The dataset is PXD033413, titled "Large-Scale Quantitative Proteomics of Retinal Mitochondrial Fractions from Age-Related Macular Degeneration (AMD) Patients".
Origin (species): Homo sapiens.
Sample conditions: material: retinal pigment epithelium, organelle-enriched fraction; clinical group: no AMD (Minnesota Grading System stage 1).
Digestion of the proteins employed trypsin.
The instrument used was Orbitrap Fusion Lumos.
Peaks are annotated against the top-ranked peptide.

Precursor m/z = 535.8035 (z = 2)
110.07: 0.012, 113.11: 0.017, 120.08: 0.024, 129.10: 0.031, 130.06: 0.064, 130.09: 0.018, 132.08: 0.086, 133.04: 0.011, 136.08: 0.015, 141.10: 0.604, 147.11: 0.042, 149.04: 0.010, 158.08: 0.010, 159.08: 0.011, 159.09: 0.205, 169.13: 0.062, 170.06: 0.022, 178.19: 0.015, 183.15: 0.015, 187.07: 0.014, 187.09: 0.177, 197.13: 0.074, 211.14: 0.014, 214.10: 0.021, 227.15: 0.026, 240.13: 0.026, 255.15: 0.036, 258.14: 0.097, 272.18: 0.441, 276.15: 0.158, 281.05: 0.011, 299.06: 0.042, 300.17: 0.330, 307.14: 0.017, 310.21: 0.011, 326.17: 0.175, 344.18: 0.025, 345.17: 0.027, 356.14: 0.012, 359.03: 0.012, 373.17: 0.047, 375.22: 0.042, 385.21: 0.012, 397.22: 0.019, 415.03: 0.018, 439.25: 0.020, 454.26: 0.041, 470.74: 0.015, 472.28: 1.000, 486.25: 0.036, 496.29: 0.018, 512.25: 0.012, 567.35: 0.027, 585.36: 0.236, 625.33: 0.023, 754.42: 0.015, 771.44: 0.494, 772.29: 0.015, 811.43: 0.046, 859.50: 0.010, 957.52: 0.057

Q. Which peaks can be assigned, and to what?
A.
129.10 y1-H2O
130.09 y1-NH3
147.11 y1
159.09 imm(W)
169.13 internal PV-CO
183.15 internal LP-CO
197.13 internal PV
211.14 internal LP
258.14 y2-H2O
272.18 a2
276.15 y2
300.17 b2
310.21 internal LPV
326.17 internal PVE
345.17 internal WW-CO
373.17 internal WW
375.22 y3
397.22 internal WLP
439.25 internal LPVE
454.26 y4-H2O
470.74 y7-NH3²⁺
472.28 y4
486.25 b3
496.29 internal WLPV
567.35 y5-H2O
585.36 y5
754.42 y6-NH3
771.44 y6
957.52 y7

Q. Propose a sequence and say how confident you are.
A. LWWLPVEK (very strong)

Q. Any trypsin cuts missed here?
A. Count: 0.

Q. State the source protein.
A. Inactive C-alpha-formylglycine-generating enzyme 2 (SUMF2, Q8NBJ7), residues 116 to 123.